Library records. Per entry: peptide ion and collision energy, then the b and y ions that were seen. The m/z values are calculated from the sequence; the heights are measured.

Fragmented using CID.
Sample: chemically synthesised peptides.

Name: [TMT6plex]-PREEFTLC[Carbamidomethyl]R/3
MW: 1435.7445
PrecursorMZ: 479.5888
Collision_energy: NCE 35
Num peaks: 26
175.119 34 y1
224.620 2 y3++
242.166 27 b2++
275.144 6 y4++
306.687 24 b3++
327.223 4 b1
335.150 29 y2
348.679 3 y5++
371.208 100 b4++
413.200 4 y6++
444.742 30 b5++
448.234 64 y3
483.324 1 b2
495.266 58 b6++
549.281 87 y4
551.808 60 b7++
555.772 3 y8++
612.367 3 b3
631.824 78 b8++
696.350 80 y5
741.409 3 b4
825.392 16 y6
888.478 2 b5
954.435 11 y7
989.525 8 b6
1102.609 4 b7

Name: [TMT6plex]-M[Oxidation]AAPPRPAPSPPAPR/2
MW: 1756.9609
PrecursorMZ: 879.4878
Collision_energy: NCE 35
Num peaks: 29
272.172 10 y2
377.206 7 b1
440.262 10 y4
448.243 10 b2
519.280 49 b3
523.299 5 y10++
537.314 76 y5
571.825 20 y11++
616.333 5 b4
620.352 100 y12++
624.346 2 y6
655.870 37 y13++
691.389 29 y14++
708.387 5 b12++
713.385 2 b5
721.399 22 y7
743.906 20 b13++
792.436 22 y8
869.486 15 b6
889.489 59 y9
1037.576 12 b8
1134.629 2 b9
1142.643 2 y11
1221.661 39 b10
1239.696 34 y12
1310.733 12 y13
1381.770 5 y14
1486.804 7 b13
1583.857 10 b14

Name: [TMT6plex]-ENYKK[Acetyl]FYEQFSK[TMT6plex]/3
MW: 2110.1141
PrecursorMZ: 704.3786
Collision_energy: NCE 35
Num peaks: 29
359.213 4 b1
369.721 4 y4++
376.276 44 y1
434.242 3 y5++
463.308 100 y2
467.763 8 b5++
473.256 4 b2
515.774 8 y6++
541.298 23 b6++
589.308 6 y7++
610.376 87 y3
622.829 24 b7++
636.319 5 b3
674.361 13 y8++
687.351 54 b8++
738.435 41 y4
751.380 43 b9++
764.414 12 b4
819.940 4 y10++
824.914 67 b10++
867.477 36 y5
868.430 44 b11++
876.962 3 y11++
934.520 13 b5
1030.541 24 y6
1081.588 11 b6
1177.609 4 y7
1244.651 4 b7
1373.694 3 b8

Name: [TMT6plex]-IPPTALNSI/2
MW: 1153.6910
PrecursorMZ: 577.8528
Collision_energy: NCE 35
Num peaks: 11
219.134 6 y2
333.177 10 y3
343.254 100 b1
446.261 13 y4
517.298 10 y5
537.360 3 b3
638.407 10 b4
709.445 42 b5
812.451 100 y8
822.529 35 b6
936.572 16 b7

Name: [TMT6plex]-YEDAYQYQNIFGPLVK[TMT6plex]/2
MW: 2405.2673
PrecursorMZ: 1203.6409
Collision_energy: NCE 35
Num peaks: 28
376.276 31 y1
393.234 5 b1
475.344 17 y2
522.276 16 b2
588.428 4 y3
637.303 88 b3
685.481 43 y4
708.340 24 b4
742.502 88 y5
871.404 36 b5
889.571 100 y6
943.006 1 y14++
999.462 59 b6
1002.655 24 y7
1116.698 35 y8
1162.525 42 b7
1244.756 21 y9
1290.584 33 b8
1404.627 37 b9
1407.820 39 y10
1517.711 71 b10
1535.878 20 y11
1664.779 60 b11
1698.942 11 y12
1721.801 25 b12
1769.979 37 y13
1885.006 8 y14
1931.938 6 b14

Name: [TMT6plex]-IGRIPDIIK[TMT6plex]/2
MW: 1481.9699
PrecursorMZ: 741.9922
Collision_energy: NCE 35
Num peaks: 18
343.254 1 b1
359.239 3 y4++
376.276 100 y1
400.276 1 b2
441.274 2 b6++
489.360 71 y2
542.358 1 y7++
554.358 2 b8++
556.377 5 b3
602.444 34 y3
669.461 2 b4
717.471 3 y4
814.524 7 y5
881.541 33 b6
927.608 5 y6
994.625 2 b7
1107.709 6 b8
1140.730 1 y8

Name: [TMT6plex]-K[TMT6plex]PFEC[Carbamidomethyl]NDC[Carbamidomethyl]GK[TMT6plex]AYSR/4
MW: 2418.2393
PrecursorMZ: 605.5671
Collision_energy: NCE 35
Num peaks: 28
248.629 4 y4++
294.218 20 b1++
416.278 5 b3++
425.214 3 y3
455.769 1 y6++
480.800 15 b4++
496.251 3 y4
535.784 100 y7++
560.815 7 b5++
579.263 18 y12+++
587.428 14 b1
593.298 8 y8++
611.613 3 y13+++
617.836 3 b6++
642.006 12 b10+++
650.319 3 y9++
665.685 16 b11+++
675.350 53 b7++
720.039 12 b12+++
730.335 5 y10++
749.050 41 b13+++
755.365 53 b8++
783.876 1 b9++
794.856 8 y11++
831.549 1 b3
868.390 4 y12++
916.917 49 y13++
1070.561 1 y7

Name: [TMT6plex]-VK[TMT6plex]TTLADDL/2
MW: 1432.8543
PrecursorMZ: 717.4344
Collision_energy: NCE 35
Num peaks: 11
329.239 1 b1
444.800 8 b4++
501.342 15 b5++
536.860 12 b6++
594.374 74 b7++
651.887 100 b8++
686.497 3 b2
888.592 1 b4
1001.676 1 b5
1072.713 1 b6
1105.630 2 y8